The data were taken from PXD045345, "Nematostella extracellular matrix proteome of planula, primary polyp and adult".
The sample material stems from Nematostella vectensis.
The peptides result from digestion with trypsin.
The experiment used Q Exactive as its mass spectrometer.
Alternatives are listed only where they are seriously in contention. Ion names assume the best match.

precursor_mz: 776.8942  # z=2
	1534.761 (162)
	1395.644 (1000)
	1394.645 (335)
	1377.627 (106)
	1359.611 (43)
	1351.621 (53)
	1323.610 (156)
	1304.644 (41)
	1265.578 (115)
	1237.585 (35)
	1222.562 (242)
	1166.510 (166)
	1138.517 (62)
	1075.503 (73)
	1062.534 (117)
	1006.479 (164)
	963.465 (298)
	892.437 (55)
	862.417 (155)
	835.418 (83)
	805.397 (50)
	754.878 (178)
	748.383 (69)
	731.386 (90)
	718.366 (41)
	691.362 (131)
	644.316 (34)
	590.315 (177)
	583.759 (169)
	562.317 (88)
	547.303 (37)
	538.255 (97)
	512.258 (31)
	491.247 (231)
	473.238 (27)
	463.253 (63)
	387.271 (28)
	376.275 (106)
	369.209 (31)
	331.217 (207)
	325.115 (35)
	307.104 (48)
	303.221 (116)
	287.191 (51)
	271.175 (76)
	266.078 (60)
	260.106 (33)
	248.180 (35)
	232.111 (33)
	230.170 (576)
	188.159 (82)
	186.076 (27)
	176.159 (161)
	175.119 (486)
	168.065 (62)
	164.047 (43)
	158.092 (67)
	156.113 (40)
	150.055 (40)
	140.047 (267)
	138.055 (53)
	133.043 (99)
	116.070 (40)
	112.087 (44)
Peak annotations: 175.12 = y(1) | 387.27 = y(3) | 547.30 = y(4) | 718.37 = y(6) | 805.40 = y(7) | 862.42 = y(8) | 963.47 = y(9) | 1062.53 = y(10) | 1222.56 = y(11) | 331.22 = b(1) | 491.25 = b(2) | 590.32 = b(3) | 691.36 = b(4) | 748.38 = b(5) | 835.42 = b(6) | 892.44 = b(7) | 1006.48 = b(8) | 1166.51 = b(9) | 1265.58 = b(10) | 158.09 = y(1)-NH3 | 271.18 = y(2)-NH3 | 644.32 = y(5)-NH3 | 473.24 = b(2)-H2O | 303.22 = a(1) | 463.25 = a(2) | 562.32 = a(3) | 1138.52 = a(9) | 1237.59 = a(10) | 232.11 = int. C[Carbamidomethyl]V-CO | 260.11 = int. C[Carbamidomethyl]V | 112.09 = immonium R-NH3 | 133.04 = immonium C(cam) | 230.17 = cleaved tag
Hits: {"[TMT6plex]-TC[Carbamidomethyl]VTGSGNC[Carbamidomethyl]VIR": "confident, 99%"}
PTMs: a TMT 6/10/11-plex tag on the N-terminus, carbamidomethylation on C2 and carbamidomethylation on C9; Molecular formula: C59[13C]4H110N19[15N]O21S2; Share of listed intensity explained: 53%; Cleavages seen: 11 of 11; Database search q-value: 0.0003; Residues whose order the peaks leave open: none